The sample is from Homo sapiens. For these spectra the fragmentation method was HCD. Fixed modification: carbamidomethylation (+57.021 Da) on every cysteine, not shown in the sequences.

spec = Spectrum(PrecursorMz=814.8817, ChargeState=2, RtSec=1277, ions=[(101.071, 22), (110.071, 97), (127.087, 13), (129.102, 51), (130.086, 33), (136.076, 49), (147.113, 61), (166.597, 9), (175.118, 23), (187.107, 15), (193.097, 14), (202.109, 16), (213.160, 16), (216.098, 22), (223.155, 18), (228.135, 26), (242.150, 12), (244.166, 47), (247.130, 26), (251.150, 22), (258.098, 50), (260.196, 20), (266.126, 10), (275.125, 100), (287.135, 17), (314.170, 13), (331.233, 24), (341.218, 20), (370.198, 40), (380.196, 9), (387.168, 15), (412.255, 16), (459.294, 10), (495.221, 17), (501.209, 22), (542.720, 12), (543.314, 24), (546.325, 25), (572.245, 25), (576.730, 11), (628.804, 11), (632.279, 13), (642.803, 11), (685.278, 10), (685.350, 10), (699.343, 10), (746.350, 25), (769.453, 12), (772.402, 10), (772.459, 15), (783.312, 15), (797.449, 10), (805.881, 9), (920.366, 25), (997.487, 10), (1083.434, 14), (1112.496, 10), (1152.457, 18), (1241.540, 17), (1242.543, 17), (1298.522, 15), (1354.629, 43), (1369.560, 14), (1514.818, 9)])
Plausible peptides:
* HHLEDCQYSQALK: almost certain
Molecular formula: C69H105N21O23S | Error: +4.6 ppm | Order not fixed by the main ion series: C6-Q7
Peaks accounted for: imm. Q 101.071 | imm. H 110.071 | y1-H2O 129.102 | y1-NH3 130.086 | imm. Y 136.076 | y1 147.113 | SQ internal 216.098 | HL-CO internal 223.155 | a2 247.130 | HL internal 251.150 | y2 260.196 | b2 275.125 | SQA internal 287.135 | y3 331.233 | b3-H2O 370.198 | y4 459.294 | HLED internal 495.221 | y5 546.325 | b9-H2O++ 576.730 | b5 632.279 | b11++ 685.278 | y12++ 746.350 | precursor-H2O++ 805.881 | b7 920.366 | y8 997.487 | b8 1083.434 | y9 1112.496 | b9-H2O 1152.457 | y10 1241.540 | y10 isotope 1242.543 | b10 1298.522 | y11 1354.629 | b11 1369.560